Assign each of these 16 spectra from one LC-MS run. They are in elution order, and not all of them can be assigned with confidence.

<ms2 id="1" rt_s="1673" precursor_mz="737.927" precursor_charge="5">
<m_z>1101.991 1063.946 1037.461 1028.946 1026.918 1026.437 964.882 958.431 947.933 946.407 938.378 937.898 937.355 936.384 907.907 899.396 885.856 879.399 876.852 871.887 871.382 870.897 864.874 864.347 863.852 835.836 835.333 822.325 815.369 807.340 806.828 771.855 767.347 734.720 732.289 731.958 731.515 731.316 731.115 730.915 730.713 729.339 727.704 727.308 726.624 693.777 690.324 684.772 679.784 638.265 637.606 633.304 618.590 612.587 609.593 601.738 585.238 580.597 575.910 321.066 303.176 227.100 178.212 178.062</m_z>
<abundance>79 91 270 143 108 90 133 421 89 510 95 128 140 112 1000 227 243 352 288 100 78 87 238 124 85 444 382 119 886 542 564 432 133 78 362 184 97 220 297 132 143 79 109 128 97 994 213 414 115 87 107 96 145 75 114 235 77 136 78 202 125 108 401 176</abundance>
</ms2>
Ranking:
1. C[Carbamidomethyl]DNC[Carbamidomethyl]RRPGGEPSPEGTTGQSYNQYSQRYHQR (prob. 90%)
From protein: Fibronectin (FN1, G7N8U7); Neutral mass: 3684.599 Da
Annotated peaks: 227.100 is int EP, 303.176 is y2, 601.738 is b10^2+, 633.304 is y9^2+, 684.772 is b12-H2O^2+, 690.324 is y10^2+, 693.777 is b12^2+, 767.347 is y19^3+, 771.855 is y11^2+, 806.828 is b14^2+, 815.369 is y12^2+, 835.333 is b15^2+, 835.836 is b15^2+ isotope, 870.897 is y13-NH3^2+, 876.852 is b16-H2O^2+, 879.399 is y13^2+, 885.856 is b16^2+, 899.396 is y14-NH3^2+, 907.907 is y14^2+, 936.384 is b17^2+, 958.431 is y15^2+, 964.882 is b18^2+, 1028.946 is y17-NH3^2+, 1037.461 is y17^2+, 1101.991 is y18^2+

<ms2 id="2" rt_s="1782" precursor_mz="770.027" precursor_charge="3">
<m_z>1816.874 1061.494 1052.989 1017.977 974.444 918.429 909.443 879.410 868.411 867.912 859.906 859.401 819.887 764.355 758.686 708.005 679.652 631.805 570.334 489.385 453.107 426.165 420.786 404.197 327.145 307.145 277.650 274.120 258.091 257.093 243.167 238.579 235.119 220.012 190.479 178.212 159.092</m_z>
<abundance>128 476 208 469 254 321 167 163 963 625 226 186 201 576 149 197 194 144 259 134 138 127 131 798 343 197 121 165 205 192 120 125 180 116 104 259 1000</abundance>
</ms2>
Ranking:
1. WSAQTPHTHNRTPENFPC[Carbamidomethyl]K (prob. 90%)
From protein: Plasminogen (PLG, P12545); Neutral mass: 2307.059 Da
Annotated peaks: 159.092 is imm(W), 235.119 is int PH, 258.091 is int PC[Carbamidomethyl], 274.120 is b2, 307.145 is y2, 327.145 is b3-H2O, 404.197 is y3, 631.805 is y10^2+, 708.005 is y18^3+, 764.355 is precursor-NH3^3+, 859.401 is y14-NH3^2+, 859.906 is y14-NH3^2+ isotope, 867.912 is y14^2+, 868.411 is y14^2+ isotope, 879.410 is b15^2+, 909.443 is y15-H2O^2+, 918.429 is y15^2+, 974.444 is y8-H2O, 1017.977 is y17^2+, 1052.989 is y18-NH3^2+, 1061.494 is y18^2+

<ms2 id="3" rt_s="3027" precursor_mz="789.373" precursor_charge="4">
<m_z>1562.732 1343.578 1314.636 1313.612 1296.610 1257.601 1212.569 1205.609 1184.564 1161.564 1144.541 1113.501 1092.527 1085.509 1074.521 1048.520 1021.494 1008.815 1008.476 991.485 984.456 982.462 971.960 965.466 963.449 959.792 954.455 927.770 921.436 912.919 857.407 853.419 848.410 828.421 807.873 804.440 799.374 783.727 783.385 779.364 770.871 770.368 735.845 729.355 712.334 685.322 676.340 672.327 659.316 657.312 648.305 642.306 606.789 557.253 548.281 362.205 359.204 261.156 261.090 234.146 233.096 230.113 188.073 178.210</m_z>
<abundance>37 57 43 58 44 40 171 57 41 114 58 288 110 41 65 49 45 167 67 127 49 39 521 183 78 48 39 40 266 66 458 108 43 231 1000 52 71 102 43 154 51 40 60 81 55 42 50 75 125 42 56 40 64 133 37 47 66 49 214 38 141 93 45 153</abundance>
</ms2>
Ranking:
1. MELERPGGNEVTQVGSTSYRTGSETESPR (prob. 99%)
Neutral mass: 3153.463 Da
Annotated peaks: 230.113 is int TQ, 233.096 is a2, 261.090 is b2, 359.204 is y3, 557.253 is b10^2+, 606.789 is b11^2+, 648.305 is y18^3+, 657.312 is b12^2+, 659.316 is b5, 685.322 is y12^2+, 712.334 is b13-H2O^2+, 735.845 is y13^2+, 770.871 is b14^2+, 779.364 is y14^2+, 807.873 is y15^2+, 848.410 is y16-H2O^2+, 857.407 is y16^2+, 912.919 is y17-NH3^2+, 921.436 is y17^2+, 927.770 is y26^3+, 965.466 is y27^3+, 971.960 is y18^2+, 984.456 is b9, 1008.476 is y28^3+, 1008.815 is y28^3+ isotope, 1021.494 is y19^2+, 1085.509 is a10, 1113.501 is b10, 1212.569 is b11, 1313.612 is b12
Further peaks fit a co-eluting peptide: LRTEGDGVYTLNNEKQWTNK (3+, m/z 789.40): 261.156 is y2, 362.205 is y3, 548.281 is y4, 672.327 is b6, 676.340 is y5, 729.355 is b7, 804.440 is y6, 828.421 is b8, 991.485 is b9, 1092.527 is b10, 1161.564 is y9, 1205.609 is b11

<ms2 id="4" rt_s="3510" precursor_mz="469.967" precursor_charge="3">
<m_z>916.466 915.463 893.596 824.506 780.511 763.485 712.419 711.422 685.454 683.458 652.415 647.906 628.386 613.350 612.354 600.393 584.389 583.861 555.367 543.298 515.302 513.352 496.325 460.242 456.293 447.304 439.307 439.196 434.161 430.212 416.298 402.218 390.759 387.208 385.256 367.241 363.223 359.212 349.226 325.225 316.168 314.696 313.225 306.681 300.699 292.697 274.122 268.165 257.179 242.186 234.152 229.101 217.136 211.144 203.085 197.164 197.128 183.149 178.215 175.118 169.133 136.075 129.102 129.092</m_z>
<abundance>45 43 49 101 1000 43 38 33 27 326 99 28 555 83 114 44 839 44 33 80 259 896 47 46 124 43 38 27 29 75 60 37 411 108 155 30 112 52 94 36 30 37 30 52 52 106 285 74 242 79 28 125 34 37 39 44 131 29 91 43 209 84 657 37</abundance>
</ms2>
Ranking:
1. LKAAMLPVAPLRK (prob. 99%)
From protein: Complement C1s subcomponent (C1S, H9FZ52); Neutral mass: 1406.879 Da
Annotated peaks: 129.102 is y1-H2O, 169.133 is int PV-CO, 183.149 is int LP-CO, 197.128 is int PV, 203.085 is int AM, 211.144 is int LP, 242.186 is b2, 257.179 is y4^2+, 268.165 is int PVA, 274.122 is int AAM, 292.697 is y5^2+, 313.225 is b3, 314.696 is b6^2+, 316.168 is int AML, 363.223 is b7^2+, 387.208 is int AAML, 390.759 is y7^2+, 402.218 is int KAAM, 416.298 is y3, 447.304 is y8^2+, 496.325 is y4-NH3, 513.352 is y4, 515.302 is b5, 583.861 is y11^2+, 584.389 is y5, 600.393 is a6, 628.386 is b6, 647.906 is y12^2+, 683.458 is y6, 763.485 is y7-NH3, 780.511 is y7, 824.506 is b8, 893.596 is y8

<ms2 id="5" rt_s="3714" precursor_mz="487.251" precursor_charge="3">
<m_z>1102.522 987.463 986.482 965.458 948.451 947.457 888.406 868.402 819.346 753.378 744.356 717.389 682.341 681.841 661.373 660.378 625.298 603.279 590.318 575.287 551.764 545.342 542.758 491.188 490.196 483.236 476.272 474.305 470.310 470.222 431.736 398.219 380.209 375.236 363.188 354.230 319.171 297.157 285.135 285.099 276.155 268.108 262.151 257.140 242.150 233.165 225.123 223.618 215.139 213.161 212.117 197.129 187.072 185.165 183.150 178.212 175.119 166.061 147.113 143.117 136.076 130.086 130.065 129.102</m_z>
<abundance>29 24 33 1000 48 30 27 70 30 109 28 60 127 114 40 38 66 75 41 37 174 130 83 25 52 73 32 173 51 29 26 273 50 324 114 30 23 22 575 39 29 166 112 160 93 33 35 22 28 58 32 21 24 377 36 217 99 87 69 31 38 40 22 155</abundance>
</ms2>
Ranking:
1. IQIEDGSGDAVLSR (prob. 99%)
Neutral mass: 1458.731 Da
Annotated peaks: 175.119 is y1, 225.123 is b2-NH3, 242.150 is b2, 262.151 is y2, 375.236 is y3, 474.305 is y4, 545.342 is y5, 717.389 is y7

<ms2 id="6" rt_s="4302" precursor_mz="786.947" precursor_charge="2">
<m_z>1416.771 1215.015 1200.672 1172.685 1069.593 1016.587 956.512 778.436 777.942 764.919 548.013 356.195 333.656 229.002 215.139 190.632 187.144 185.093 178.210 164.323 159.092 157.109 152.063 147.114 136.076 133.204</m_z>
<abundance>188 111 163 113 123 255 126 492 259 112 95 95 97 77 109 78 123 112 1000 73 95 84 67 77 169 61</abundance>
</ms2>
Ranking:
1. RTFVLSALQPSPTR (prob. 90%)
Neutral mass: 1571.879 Da
Annotated peaks: 157.109 is y1-H2O, 356.195 is y3-NH3, 777.942 is precursor-H2O^2+, 778.436 is precursor-NH3^2+, 956.512 is y9, 1016.587 is b9, 1069.593 is y10, 1200.672 is b11, 1416.771 is y13

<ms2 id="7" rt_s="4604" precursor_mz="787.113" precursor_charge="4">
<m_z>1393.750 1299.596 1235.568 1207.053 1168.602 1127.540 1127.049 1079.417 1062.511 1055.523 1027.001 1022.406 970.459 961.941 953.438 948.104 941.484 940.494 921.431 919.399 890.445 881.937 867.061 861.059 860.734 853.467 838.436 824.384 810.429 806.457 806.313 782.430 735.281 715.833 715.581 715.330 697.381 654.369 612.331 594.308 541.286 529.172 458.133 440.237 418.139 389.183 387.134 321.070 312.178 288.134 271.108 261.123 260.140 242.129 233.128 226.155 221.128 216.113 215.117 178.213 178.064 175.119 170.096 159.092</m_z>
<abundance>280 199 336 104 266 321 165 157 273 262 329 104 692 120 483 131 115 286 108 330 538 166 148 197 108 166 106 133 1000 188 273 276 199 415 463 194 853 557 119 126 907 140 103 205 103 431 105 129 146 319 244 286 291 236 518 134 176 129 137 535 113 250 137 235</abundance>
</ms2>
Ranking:
1. WTPYQGC[Carbamidomethyl]EALC[Carbamidomethyl]C[Carbamidomethyl]PEPKLDSAQITQHR (prob. 99%)
Neutral mass: 3144.423 Da
Annotated peaks: 159.092 is imm(W), 175.119 is y1, 226.155 is int PK, 233.128 is int PY-CO, 260.140 is a2, 261.123 is int PY, 288.134 is b2, 312.178 is y2, 321.070 is int C[Carbamidomethyl]C[Carbamidomethyl], 387.134 is int C[Carbamidomethyl]PE, 389.183 is int PYQ, 418.139 is int GC[Carbamidomethyl]EA, 440.237 is y3, 541.286 is y4, 612.331 is int PKLDSA, 654.369 is y5, 697.381 is y12^2+, 715.330 is y24^4+, 715.581 is y24^4+ isotope, 715.833 is y24^4+ 2nd isotope, 735.281 is int PYQGC[Carbamidomethyl]E, 782.430 is y6, 810.429 is y14^2+, 853.467 is y7, 881.937 is y15-NH3^2+, 890.445 is y15^2+, 940.494 is y8, 953.438 is y24^3+, 961.941 is y16-NH3^2+, 970.459 is y16^2+, 1022.406 is b8, 1027.001 is y17^2+, 1055.523 is y9, 1062.511 is y18^2+, 1127.049 is y19^2+, 1168.602 is y10, 1207.053 is y20^2+, 1235.568 is y21^2+, 1299.596 is y22^2+, 1393.750 is y12

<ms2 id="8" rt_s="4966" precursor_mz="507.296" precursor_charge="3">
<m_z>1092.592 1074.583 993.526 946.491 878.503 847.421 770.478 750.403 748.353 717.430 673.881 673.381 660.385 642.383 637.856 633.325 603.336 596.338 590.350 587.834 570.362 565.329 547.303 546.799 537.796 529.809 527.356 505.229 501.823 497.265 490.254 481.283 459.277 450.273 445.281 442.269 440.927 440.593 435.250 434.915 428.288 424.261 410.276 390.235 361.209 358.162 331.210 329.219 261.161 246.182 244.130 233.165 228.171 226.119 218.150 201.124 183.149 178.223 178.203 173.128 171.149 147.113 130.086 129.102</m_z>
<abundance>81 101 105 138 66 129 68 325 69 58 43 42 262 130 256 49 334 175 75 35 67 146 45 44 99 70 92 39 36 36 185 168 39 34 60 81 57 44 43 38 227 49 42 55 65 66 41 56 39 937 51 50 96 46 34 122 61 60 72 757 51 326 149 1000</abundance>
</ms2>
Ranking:
1. SLKVVDKFLEDVK (prob. 99%)
Neutral mass: 1518.866 Da
Annotated peaks: 129.102 is y1-H2O, 130.086 is y1-NH3, 147.113 is y1, 173.128 is a2, 201.124 is b2, 228.171 is y2-H2O, 233.165 is int FL-CO, 244.130 is int DK, 246.182 is y2, 261.161 is int FL, 329.219 is b3, 358.162 is int LED, 361.209 is y3, 410.276 is b4-H2O, 428.288 is b4, 440.593 is y11^3+, 440.927 is y11^3+ isotope, 442.269 is int KVVD, 450.273 is b8-H2O^2+, 459.277 is b8^2+, 490.254 is y4, 497.265 is y8^2+, 505.229 is int FLED, 527.356 is b5, 537.796 is y9-H2O^2+, 546.799 is y9^2+, 547.303 is y9^2+ isotope, 596.338 is y10^2+, 603.336 is y5, 637.856 is b11^2+, 642.383 is b6, 660.385 is y11^2+, 750.403 is y6, 770.478 is b7, 878.503 is y7, 993.526 is y8, 1074.583 is y9-H2O, 1092.592 is y9

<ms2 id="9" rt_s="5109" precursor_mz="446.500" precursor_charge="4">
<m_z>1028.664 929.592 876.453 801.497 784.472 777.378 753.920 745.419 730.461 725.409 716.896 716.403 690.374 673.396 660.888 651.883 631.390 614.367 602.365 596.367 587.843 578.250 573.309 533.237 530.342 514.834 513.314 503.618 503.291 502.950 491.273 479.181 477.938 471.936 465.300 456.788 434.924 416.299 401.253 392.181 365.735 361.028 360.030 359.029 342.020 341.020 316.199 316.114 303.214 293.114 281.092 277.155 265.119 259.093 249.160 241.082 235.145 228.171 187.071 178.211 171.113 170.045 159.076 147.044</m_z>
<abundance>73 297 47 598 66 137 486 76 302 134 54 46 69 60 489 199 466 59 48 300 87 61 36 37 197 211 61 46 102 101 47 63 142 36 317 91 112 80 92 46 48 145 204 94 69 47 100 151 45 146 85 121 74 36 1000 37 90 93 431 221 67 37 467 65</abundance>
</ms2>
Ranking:
1. YLGEEYVKAVTNLRK (prob. 99%)
From protein: Serotransferrin (TF, A0A5K1UJL3); Neutral mass: 1781.971 Da
Annotated peaks: 159.076 is int GE-CO, 171.113 is int LG, 187.071 is int GE, 228.171 is int VK, 241.082 is int EE-H2O, 249.160 is a2, 259.093 is int EE, 265.119 is int EY-CO, 277.155 is b2, 293.114 is int EY, 303.214 is y2, 316.114 is int GEE, 316.199 is y5^2+, 365.735 is y6^2+, 392.181 is int EYV, 401.253 is y7^2+, 416.299 is y3, 456.788 is y8-NH3^2+, 465.300 is y8^2+, 479.181 is int GEEY, 502.950 is y13^3+, 513.314 is y4-NH3, 514.834 is y9^2+, 530.342 is y4, 596.367 is y10^2+, 614.367 is y5-NH3, 631.390 is y5, 651.883 is y11-H2O^2+, 660.888 is y11^2+, 716.403 is y12-H2O^2+, 716.896 is y12-NH3^2+, 725.409 is y12^2+, 730.461 is y6, 753.920 is y13^2+, 784.472 is y7-NH3, 801.497 is y7, 929.592 is y8, 1028.664 is y9

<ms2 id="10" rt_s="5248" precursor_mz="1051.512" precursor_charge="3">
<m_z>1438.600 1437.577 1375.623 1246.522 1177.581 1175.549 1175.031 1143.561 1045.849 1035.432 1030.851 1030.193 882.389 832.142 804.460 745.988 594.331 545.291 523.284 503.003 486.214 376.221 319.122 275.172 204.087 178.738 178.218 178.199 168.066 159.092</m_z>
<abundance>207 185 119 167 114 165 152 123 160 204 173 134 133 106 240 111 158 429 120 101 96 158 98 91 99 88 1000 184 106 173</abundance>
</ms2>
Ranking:
1. VAAEDWKKGDTFSC[Carbamidomethyl]M[Oxidation]VGHEALPLAFTQK (prob. 60%)
2. anything else (prob. 40%)
Neutral mass: 3151.514 Da
Annotated peaks: 159.092 is imm(W), 275.172 is y2, 376.221 is y3, 486.214 is b5, 523.284 is y4, 594.331 is y5, 804.460 is y7, 1045.849 is precursor-NH3^3+, 1175.031 is b21^2+

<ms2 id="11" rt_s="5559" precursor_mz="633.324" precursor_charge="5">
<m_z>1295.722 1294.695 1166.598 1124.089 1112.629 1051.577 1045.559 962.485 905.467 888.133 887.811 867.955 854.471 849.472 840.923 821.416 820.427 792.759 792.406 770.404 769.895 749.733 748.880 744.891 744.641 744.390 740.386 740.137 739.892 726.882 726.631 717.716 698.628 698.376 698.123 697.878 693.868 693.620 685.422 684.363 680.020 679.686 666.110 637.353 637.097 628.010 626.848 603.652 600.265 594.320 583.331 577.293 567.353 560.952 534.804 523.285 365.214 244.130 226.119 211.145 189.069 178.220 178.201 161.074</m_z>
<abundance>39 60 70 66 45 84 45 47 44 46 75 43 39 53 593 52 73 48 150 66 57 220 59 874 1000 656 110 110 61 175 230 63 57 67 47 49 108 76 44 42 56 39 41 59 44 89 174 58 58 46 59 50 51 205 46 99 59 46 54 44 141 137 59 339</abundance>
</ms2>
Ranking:
1. GMADQDGLKPIIDKPSEDSPPLEMLGPRR (prob. 90%)
From protein: Inter-alpha-trypsin inhibitor heavy chain H1 (ITIH1, F7GAT9); Neutral mass: 3161.584 Da
Annotated peaks: 161.074 is a2, 189.069 is b2, 365.214 is y6^2+, 534.804 is y9^2+, 560.952 is y15^3+, 567.353 is int PIIDK, 583.331 is y10^2+, 603.652 is y16^3+, 626.848 is y11^2+, 679.686 is y18^3+, 680.020 is y18^3+ isotope, 684.363 is y12^2+, 748.880 is y13^2+, 749.733 is y20^3+, 792.406 is y14^2+, 840.923 is y15^2+, 962.485 is y17^2+, 1051.577 is y9-NH3, 1124.089 is y20^2+

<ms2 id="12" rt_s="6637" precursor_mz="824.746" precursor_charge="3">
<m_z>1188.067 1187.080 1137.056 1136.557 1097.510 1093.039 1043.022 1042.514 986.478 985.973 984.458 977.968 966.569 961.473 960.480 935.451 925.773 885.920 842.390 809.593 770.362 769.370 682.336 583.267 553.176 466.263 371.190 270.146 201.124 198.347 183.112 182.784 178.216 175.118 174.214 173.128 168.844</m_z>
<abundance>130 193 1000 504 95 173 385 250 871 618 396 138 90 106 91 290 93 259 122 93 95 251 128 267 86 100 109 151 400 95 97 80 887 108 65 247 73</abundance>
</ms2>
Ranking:
1. VTSTLTVSERDWLSQSVFTC[Carbamidomethyl]R (prob. 99%)
Neutral mass: 2471.216 Da
Annotated peaks: 173.128 is a2, 175.118 is y1, 183.112 is b2-H2O, 201.124 is b2, 270.146 is b3-H2O, 371.190 is b4-H2O, 583.267 is y4, 682.336 is y5, 769.370 is y6, 885.920 is y14^2+, 935.451 is y15^2+, 984.458 is y8, 985.973 is y16^2+, 986.478 is y16^2+ isotope, 1042.514 is y17^2+, 1043.022 is y17^2+ isotope, 1093.039 is y18^2+, 1136.557 is y19^2+, 1137.056 is y19^2+ isotope, 1187.080 is y20^2+

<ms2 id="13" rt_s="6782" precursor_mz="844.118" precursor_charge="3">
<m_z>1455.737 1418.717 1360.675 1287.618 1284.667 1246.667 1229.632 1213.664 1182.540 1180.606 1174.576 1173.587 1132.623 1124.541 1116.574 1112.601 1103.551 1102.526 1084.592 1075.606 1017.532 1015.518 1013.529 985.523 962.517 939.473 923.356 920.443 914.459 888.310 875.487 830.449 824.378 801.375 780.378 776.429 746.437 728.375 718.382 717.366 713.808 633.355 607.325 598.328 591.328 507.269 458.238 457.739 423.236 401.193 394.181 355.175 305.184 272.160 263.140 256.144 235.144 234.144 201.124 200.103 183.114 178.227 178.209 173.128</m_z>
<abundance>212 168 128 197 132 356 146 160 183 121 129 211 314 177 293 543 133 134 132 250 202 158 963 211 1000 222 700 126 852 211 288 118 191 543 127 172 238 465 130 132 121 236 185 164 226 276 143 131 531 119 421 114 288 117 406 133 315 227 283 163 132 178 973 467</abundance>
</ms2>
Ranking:
1. IREEGTDLVVTANGISEITNIASK (prob. 99%)
From protein: PZP alpha-2-macroglobulin like (LOC100430319, A0A1D5QF45); Neutral mass: 2529.332 Da
Annotated peaks: 201.124 is y4-NH3^2+, 234.144 is y2, 272.160 is int VTA, 305.184 is y3, 401.193 is b7^2+, 457.739 is b8^2+, 458.238 is b8^2+ isotope, 507.269 is b9^2+, 598.328 is b11-H2O^2+, 607.325 is b11^2+, 633.355 is y6, 728.375 is b14^2+, 746.437 is y7, 801.375 is b7, 875.487 is y8, 914.459 is b8, 962.517 is y9, 1013.529 is b9, 1075.606 is y10, 1112.601 is b10, 1132.623 is y11, 1213.664 is b11, 1229.632 is y12-NH3, 1246.667 is y12, 1284.667 is b12, 1455.737 is b14

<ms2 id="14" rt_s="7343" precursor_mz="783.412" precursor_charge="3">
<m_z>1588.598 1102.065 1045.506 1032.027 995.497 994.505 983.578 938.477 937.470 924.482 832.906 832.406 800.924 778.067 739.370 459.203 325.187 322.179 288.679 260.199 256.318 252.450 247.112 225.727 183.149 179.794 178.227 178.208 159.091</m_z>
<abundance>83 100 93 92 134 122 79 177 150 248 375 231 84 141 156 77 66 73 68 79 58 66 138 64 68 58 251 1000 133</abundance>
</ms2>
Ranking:
1. GGMRRFIC[Carbamidomethyl]PLTGMWPINTLK (prob. 90%)
Neutral mass: 2347.214 Da
Annotated peaks: 159.091 is imm(W), 260.199 is y2, 739.370 is b13^2+, 832.406 is b14^2+, 832.906 is b14^2+ isotope, 937.470 is b16^2+, 994.505 is b17^2+

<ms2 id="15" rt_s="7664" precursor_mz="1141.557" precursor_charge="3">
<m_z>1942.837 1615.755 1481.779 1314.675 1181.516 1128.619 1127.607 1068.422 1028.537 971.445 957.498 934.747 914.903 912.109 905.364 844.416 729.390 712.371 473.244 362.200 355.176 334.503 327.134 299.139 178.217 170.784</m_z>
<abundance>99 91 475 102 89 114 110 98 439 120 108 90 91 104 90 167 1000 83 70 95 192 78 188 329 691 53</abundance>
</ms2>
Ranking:
1. YYYDGKDYIEFNKEIPAWVALDPAAQNTK (prob. 90%)
From protein: Zinc-alpha-2-glycoprotein (AZGP1, F6YWS9); Neutral mass: 3421.649 Da
Annotated peaks: 299.139 is a2, 327.134 is b2, 355.176 is int PAW, 362.200 is y3, 712.371 is y7-NH3, 729.390 is y7, 844.416 is y8, 905.364 is b7, 914.903 is b14^2+, 957.498 is y9, 971.445 is b15^2+, 1028.537 is y10, 1068.422 is b8, 1127.607 is y11, 1128.619 is y11 isotope, 1181.516 is b9, 1481.779 is y14

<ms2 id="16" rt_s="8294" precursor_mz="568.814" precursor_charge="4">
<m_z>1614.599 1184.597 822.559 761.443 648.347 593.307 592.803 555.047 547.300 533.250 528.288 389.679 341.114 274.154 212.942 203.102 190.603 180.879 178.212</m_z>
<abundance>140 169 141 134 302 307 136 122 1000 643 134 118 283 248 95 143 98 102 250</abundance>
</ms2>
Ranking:
1. TEC[Carbamidomethyl]IKPVVQEILTITPFQR (prob. 90%)
Neutral mass: 2271.227 Da
Annotated peaks: 203.102 is a2, 274.154 is y4^2+, 528.288 is b9^2+, 547.300 is y4, 592.803 is b10^2+, 648.347 is y5, 761.443 is y6, 1184.597 is b10

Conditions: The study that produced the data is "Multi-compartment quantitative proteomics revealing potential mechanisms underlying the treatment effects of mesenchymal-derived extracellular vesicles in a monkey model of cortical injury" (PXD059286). Sample species: Macaca mulatta. Aged female rhesus monkeys received a cortical injury to the hand area of primary motor cortex and were given intravenous vehicle (PBS) or mesenchymal stromal cell-derived extracellular vesicles; brain tissue, CSF and plasma proteomes were profiled over time. These runs are depleted plasma collected 14 days after injury, before the second infusion, from six monkeys. High Select depletion of abundant plasma proteins, detergent-cocktail extraction, precipitation and on-pellet trypsin digestion (SEPOD); nano-LC on 65 cm CSH C18 column, 180 min gradient, Orbitrap Fusion Lumos DDA, 240k MS1, HCD MS2 in Orbitrap. Sample conditions: material: depleted plasma; health: cortical injury of primary motor cortex; time: 14 days after injury (before second infusion). Digestion of the proteins employed trypsin. Run on Orbitrap Fusion Lumos, fragmented with HCD.